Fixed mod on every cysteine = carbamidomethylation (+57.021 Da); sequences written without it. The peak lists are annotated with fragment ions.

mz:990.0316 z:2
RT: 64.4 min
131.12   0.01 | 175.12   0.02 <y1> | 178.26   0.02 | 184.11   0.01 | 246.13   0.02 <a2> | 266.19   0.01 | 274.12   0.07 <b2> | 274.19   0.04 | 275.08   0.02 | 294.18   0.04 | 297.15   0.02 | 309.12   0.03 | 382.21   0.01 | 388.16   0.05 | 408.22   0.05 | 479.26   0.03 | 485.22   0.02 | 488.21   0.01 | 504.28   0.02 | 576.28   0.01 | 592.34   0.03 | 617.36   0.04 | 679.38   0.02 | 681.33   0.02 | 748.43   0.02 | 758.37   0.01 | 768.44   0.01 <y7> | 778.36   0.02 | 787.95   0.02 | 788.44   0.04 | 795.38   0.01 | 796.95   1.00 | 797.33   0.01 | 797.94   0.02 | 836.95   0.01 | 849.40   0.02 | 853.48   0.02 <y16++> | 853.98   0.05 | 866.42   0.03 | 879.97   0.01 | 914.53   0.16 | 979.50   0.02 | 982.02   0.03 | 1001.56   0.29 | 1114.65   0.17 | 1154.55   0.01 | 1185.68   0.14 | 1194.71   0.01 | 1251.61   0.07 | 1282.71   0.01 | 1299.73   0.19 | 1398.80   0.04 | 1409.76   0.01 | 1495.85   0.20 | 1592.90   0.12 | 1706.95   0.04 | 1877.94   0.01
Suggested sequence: CIPEEGVLTVLGPDKVPR (prob. 60%)
Precursor neutral mass: 1978.049 Da
Probable second peptide in the scan: LCNPPVNAISPTVITEVR (2+, m/z 990.53): 274.19 y2; 388.16 b3; 485.22 b4; 504.28 y4; 617.36 y5; 681.33 b6; 795.38 b7; 866.42 b8; 914.53 y8; 979.50 b9; 1001.56 y9; 1114.65 y10; 1185.68 y11; 1299.73 y12; 1398.80 y13; 1495.85 y14; 1592.90 y15; 1706.95 y16

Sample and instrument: The biological source of the sample is Mus musculus. Experimental condition: material: kidney; time: adult; extract: 80S ribosome (monosome) proteins. The digestion used trypsin. Acquisition details: instrument Orbitrap Fusion Lumos, fragmentation HCD.